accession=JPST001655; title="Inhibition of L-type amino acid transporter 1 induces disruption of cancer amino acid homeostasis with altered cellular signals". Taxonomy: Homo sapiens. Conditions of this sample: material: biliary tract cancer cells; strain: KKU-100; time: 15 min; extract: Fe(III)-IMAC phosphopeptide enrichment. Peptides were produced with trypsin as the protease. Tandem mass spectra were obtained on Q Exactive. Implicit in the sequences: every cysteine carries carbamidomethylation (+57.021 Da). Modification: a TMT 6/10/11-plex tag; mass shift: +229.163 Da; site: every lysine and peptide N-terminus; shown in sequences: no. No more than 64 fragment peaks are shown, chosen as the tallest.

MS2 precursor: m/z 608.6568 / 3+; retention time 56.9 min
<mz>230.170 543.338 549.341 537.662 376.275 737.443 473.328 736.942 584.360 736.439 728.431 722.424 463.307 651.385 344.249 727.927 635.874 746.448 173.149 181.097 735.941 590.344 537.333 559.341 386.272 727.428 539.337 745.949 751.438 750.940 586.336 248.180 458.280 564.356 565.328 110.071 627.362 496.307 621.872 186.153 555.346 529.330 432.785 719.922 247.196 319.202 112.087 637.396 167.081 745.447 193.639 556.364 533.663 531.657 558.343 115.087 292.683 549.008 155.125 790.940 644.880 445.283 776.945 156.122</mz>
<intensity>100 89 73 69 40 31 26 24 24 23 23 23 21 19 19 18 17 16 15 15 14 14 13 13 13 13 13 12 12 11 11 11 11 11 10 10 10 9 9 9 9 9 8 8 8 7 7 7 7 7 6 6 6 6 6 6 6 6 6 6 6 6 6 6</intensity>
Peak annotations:
m/z 376.275: y1
m/z 463.307: y2
m/z 564.356: y3
m/z 651.385: y4
m/z 722.424: y5
m/z 496.307: y7(2+)
m/z 386.272: b1
m/z 193.639: b1(2+)
m/z 112.087: imm. R-NH3
m/z 230.170: cleaved tag
Interpretation: RLS(ph)S(ph)LRASTSK, probability 0.85; else something else, probability 0.15
PTMs: phosphorylation on S3 and phosphorylation on S4 | Formula: C65[13C]8H134N20[15N]2O27P2 | Calculated mass: 1822.9473 Da | Mass error: +0.7 ppm | Protein match: Small ribosomal subunit protein eS6 (RPS6, P62753) | Location: 233-243 | Protein's organism: Homo sapiens